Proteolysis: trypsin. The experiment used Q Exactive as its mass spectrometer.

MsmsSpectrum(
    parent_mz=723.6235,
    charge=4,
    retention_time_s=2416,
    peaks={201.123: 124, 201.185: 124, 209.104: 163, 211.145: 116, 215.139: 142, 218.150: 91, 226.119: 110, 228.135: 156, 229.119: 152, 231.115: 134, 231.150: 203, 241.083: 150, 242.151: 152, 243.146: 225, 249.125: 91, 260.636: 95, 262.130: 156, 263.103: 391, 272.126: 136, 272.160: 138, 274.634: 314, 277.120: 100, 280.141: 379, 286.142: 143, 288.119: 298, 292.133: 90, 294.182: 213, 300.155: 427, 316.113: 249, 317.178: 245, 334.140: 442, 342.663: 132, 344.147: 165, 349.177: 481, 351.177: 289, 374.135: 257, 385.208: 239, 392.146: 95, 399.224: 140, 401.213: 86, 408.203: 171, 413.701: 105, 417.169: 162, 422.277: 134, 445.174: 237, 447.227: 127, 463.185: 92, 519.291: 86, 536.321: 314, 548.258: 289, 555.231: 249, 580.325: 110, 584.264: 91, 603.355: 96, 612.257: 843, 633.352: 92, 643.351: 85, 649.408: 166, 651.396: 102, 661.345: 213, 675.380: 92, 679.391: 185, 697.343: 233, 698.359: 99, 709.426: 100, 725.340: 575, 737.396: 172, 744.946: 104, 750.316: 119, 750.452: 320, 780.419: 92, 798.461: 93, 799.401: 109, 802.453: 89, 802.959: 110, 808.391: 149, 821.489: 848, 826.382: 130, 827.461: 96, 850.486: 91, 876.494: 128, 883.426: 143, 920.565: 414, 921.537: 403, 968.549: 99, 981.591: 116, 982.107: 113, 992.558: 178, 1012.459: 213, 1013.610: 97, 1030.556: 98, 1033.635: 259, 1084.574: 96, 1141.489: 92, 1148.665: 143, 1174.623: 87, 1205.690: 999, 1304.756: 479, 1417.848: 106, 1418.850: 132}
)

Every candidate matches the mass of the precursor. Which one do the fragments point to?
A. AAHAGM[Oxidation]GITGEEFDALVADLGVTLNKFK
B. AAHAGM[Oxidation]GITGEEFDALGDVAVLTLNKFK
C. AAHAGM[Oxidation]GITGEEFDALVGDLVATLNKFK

C; AAHAGM[Oxidation]GITGEEFDALVGDLVATLNKFK. Number of matched b and y ions: 23 for A, 22 for B and 27 for C.

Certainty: 99%
What each peak is:
ion	m/z
y2	294.18
y3	422.28
y4	536.32
y5	649.41
y6	750.45
y7	821.49
y8	920.57
y9	1033.64
y10	1148.67
y11	1205.69
y11^2+	603.36
y12	1304.76
y13	1417.85
y13^2+	709.43
y14^2+	744.95
y15^2+	802.45
b3	280.14
b4	351.18
b5	408.20
b6	555.23
b7	612.26
b8	725.34
b9	826.38
b9^2+	413.70
b10	883.43
b11	1012.46
b12	1141.49
y4-17	519.29
b3-18	262.13
b7-64	548.26
b8-64	661.35
b9-18	808.39
a7	584.26
a8	697.34
int. DL-28	201.12
int. AH	209.10
int. IT	215.14
int. LN	228.14
int. DL	229.12
int. NK	243.15
int. EF-28	249.13
int. FD	263.10
int. VGD	272.13
int. GIT	272.16
int. EF	277.12
int. GDL	286.14
int. TGE	288.12
int. DAL	300.16
int. GEE	316.11
int. FDA	334.14
int. EFD-18	374.14
int. LVGD	385.21
int. EFD	392.15
int. DALV	399.22
int. FDAL	447.23
int. GEEF	463.19
y15^2+ M+1	802.96
y13 M+1	1418.85